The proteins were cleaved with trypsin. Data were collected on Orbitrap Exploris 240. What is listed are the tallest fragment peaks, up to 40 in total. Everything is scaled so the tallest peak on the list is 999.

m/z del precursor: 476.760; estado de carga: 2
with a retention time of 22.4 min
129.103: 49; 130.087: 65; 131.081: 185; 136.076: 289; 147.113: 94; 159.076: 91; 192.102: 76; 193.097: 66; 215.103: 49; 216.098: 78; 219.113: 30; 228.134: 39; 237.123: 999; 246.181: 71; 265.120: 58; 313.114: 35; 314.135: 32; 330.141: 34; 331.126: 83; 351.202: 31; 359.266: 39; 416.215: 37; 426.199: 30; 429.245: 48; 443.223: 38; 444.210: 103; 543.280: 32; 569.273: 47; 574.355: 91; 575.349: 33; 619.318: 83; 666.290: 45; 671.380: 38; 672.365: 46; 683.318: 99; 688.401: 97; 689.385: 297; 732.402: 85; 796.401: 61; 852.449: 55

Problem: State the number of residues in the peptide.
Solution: It has 8 residues.

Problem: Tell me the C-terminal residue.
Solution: K (lysine).

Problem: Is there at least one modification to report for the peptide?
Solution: No, nothing to report.

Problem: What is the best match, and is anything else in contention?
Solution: TYNTNLVK
P(correct): 0.98
Alternative assignments: none

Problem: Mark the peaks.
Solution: 129.103: y1-H2O | 130.087: y1-NH3 | 136.076: imm Y | 147.113: y1 | 216.098: int. NT | 228.134: int. NL | 237.123: a2 | 246.181: y2 | 265.120: b2 | 330.141: int. NTN | 359.266: y3 | 443.223: int. NTNL | 574.355: y5 | 671.380: y6-NH3 | 688.401: y6

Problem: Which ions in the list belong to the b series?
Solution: b2.